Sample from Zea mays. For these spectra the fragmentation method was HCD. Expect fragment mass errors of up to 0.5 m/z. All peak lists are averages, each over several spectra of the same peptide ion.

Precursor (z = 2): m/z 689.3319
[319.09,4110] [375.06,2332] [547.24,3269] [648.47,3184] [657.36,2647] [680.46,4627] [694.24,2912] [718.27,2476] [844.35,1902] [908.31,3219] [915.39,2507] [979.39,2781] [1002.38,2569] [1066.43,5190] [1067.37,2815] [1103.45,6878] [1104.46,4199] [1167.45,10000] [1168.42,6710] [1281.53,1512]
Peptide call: PLTSADVM(ox)EVDGK
Chance of being right: 99%
Could also be: n/a
Modified residues: oxidation on M8 | Intensity explained: 60% | Bonds covered: 7 of 12
Assignments: y_3+ (319.09), y_5+ (547.24), p-H2O++ (680.46), y_6+ (694.24), y_8+ (908.31), y_9+ (979.39), y_10+ (1066.43), y_10+ isotope (1067.37), y_11+ (1167.45), y_11+ isotope (1168.42)